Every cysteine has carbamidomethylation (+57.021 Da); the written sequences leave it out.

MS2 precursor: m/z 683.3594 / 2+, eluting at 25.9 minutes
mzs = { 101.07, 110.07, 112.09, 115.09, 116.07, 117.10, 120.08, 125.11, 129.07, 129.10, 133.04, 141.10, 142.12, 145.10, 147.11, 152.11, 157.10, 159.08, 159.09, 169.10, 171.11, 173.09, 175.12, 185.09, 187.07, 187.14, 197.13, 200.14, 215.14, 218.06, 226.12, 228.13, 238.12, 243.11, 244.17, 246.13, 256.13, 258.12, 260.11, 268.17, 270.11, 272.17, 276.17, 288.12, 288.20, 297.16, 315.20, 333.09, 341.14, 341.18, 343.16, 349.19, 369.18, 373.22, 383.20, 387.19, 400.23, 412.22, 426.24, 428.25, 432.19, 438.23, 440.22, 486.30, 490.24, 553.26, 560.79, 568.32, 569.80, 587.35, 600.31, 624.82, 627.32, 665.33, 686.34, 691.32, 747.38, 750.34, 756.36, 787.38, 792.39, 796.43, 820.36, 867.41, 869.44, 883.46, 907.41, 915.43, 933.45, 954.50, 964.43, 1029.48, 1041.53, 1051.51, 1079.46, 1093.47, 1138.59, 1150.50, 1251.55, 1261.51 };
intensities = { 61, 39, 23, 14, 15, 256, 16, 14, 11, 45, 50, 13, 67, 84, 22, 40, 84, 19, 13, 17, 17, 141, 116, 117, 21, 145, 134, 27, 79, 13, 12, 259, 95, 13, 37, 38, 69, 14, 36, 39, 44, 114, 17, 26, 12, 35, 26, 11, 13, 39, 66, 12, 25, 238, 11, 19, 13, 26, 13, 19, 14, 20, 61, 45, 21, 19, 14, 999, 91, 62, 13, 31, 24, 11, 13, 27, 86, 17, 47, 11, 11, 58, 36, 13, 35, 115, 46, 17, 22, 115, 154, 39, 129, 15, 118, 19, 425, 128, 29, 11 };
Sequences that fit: {"VQPSASLDPAQPR": "99%"}
Modified residues: none | Elemental formula: C58H96N18O20 | Mass error: -0.4 ppm | Explained intensity: 51% | Organism: Canis lupus | Measured neutral mass: 1364.704 Da
Marked peaks: 175.12 -> y_1 | 272.17 -> y_2 | 400.23 -> y_3 | 568.32 -> y_5 | 796.43 -> y_7 | 883.46 -> y_8 | 954.50 -> y_9 | 1041.53 -> y_10 | 1138.59 -> y_11 | 569.80 -> y_11 2+ | 228.13 -> b_2 | 412.22 -> b_4 | 560.79 -> y_11-H2O 2+ | 624.82 -> y_12-H2O 2+ | 553.26 -> b_6-NH3 | 200.14 -> a_2 | 141.10 -> int(PA-CO) | 157.10 -> int(PS-CO) | 159.08 -> int(SA) | 169.10 -> int(PA) | 185.09 -> int(PS) | 226.12 -> int(QP) | 238.12 -> int(PSA-H2O) | 256.13 -> int(PSA) | 297.16 -> int(PAQ) | 343.16 -> int(PSAS) | 387.19 -> int(ASLD) | 101.07 -> Imm-Q | 112.09 -> Imm-R-NH3

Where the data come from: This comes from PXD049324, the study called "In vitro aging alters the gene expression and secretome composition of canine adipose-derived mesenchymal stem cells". The sample derives from Canis lupus familiaris. The sample: strain: adipose-derived mesenchymal stem cells; material: secretome (conditioned culture medium); health: healthy donor; medium: serum-free DMEM low glucose, 48 h; extract: TCA/deoxycholate protein precipitation, trypsin digest. For digestion, trypsin was used. Instrument | Q Exactive Plus.